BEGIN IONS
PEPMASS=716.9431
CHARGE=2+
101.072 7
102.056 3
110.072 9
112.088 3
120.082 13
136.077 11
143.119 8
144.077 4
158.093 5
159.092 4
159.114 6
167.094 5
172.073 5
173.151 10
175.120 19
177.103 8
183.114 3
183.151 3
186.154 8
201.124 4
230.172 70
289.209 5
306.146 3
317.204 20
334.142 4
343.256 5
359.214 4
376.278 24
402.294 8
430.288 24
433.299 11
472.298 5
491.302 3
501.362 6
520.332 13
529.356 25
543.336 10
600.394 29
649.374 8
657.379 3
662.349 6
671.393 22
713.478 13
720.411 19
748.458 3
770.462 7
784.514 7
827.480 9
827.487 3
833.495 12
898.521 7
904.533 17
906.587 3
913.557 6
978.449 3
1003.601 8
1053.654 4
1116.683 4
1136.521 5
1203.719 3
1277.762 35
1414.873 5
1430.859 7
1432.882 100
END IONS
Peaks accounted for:
102.056: immonium E
230.172: whole tag
289.209: a1+
317.204: b1+
376.278: y1+
402.294: a2+
430.288: b2+
433.299: y2+
501.362: a3+
520.332: y3+
529.356: b3+
600.394: b4+
649.374: y4+
713.478: b5+
720.411: y5+
784.514: b6+
833.495: y6+
904.533: y7+
913.557: b7+
1003.601: y8+
1116.683: y9+
1432.882: parent+
Putative peptide: [+229.1629]-SLVAIAESGK[+229.1629]
Assignment confidence: 0.99
Mods: a TMT 6/10/11-plex tag on the N-terminus and a TMT 6/10/11-plex tag on K10
Molecular formula: C58[13C]8H115N13[15N]2O19
Monoisotopic mass: 1431.8703 Da
Error: +1.0 ppm
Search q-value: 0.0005
Observed mass: 1431.872 Da

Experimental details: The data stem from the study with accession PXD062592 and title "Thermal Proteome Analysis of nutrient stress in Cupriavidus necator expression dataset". Species sampled: Cupriavidus necator H16. Conditions of this sample: strain: H16; material: cells. Proteins were cut into peptides with trypsin. Acquisition was done on Q Exactive. Note that fragments of known charge are reported as if singly charged.